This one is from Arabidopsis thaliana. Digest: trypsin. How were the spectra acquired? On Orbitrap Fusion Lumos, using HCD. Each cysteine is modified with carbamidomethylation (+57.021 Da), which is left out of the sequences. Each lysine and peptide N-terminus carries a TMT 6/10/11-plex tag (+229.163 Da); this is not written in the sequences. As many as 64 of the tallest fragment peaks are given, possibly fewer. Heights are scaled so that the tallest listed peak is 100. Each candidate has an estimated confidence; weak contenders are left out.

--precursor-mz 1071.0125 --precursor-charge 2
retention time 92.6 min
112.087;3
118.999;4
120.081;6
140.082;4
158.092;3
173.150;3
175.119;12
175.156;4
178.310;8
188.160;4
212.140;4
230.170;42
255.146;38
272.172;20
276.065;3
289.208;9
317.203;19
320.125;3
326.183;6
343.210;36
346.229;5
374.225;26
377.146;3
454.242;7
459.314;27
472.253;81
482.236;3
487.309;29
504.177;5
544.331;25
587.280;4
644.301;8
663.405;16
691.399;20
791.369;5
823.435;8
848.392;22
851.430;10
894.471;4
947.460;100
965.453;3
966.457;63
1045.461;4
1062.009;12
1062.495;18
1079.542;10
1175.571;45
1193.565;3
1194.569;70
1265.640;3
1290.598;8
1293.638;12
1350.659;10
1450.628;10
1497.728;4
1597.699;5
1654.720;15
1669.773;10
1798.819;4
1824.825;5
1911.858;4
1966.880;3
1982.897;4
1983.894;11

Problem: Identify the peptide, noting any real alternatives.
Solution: SGLGFCDLDVGFGDEAPR
Certainty: 99%

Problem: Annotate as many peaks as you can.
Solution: Imm-R-NH3 at 112.087; Imm-F at 120.081; y1-NH3 at 158.092; y1 at 175.119; whole tag at 230.170; y2-NH3 at 255.146; y2 at 272.172; internal CD at 276.065; a1 at 289.208; b1 at 317.203; internal FGD at 320.125; y3-NH3 at 326.183; y3 at 343.210; a2 at 346.229; b2 at 374.225; internal GFGD at 377.146; y4-H2O at 454.242; a3 at 459.314; y4 at 472.253; b3 at 487.309; internal CDLD at 504.177; b4 at 544.331; y5 at 587.280; y6 at 644.301; a5 at 663.405; b5 at 691.399; y7 at 791.369; a6 at 823.435; y8 at 848.392; b6 at 851.430; y9 at 947.460; b7 at 966.457; y10-NH3 at 1045.461; prec-H2O^2 at 1062.009; y10 at 1062.495; b8 at 1079.542; y11 at 1175.571; b9 at 1194.569; a10 at 1265.640; y12 at 1290.598; b10 at 1293.638; b11 at 1350.659; y13 at 1450.628; b12 at 1497.728; y14 at 1597.699; y15 at 1654.720; b14 at 1669.773; b15 at 1798.819; y17 at 1824.825

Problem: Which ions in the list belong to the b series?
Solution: b1, b2, b3, b4, b5, b6, b7, b8, b9, b10, b11, b12, b14 and b15.